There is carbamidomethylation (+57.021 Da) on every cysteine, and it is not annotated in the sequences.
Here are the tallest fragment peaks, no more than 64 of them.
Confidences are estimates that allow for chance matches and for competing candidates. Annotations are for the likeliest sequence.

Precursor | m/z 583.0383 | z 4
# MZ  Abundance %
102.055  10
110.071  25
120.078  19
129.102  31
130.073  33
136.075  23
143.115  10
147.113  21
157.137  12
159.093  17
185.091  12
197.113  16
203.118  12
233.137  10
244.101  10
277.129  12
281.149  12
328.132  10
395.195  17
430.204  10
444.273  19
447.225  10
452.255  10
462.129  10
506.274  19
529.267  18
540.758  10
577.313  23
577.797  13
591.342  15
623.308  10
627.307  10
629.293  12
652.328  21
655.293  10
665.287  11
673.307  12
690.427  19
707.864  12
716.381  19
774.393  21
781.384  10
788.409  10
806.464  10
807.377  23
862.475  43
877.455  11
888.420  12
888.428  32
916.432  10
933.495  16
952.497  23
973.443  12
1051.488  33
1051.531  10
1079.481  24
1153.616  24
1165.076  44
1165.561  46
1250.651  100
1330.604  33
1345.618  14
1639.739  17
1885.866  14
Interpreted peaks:
110.071,Imm-H
120.078,Imm-F
129.102,y1-H2O
136.075,Imm-Y
147.113,y1
159.093,Imm-W
430.204,b4
444.273,y4
577.313,y11²⁺
591.342,y5
629.293,b17³⁺
690.427,y6
788.409,y7-NH3
862.475,y8
888.428,a8
916.432,b8
1079.481,b9
1153.616,y11
1165.076,precursor²⁺
1250.651,y12
1330.604,b12
1639.739,b15
1885.866,b17
Potential peptides:
#1 GRTDKDGWYPPGHGDVFPSLK [99%]
Modifications: none; Monoisotopic mass: 2328.1287 Da; Backbone bonds with an ion: 10 of 20; Protein's organism: Cucumis melo; Order not fixed by the main ion series: G1-D4, K5-W8, P11-G12, G14-D15, P18-L20

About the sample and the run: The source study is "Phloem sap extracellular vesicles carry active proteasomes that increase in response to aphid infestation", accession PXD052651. The analysed material came from Cucumis melo var. momordica. Sample conditions: material: phloem sap extracellular vesicles. The protease here was trypsin. The data come from TripleTOF 5600.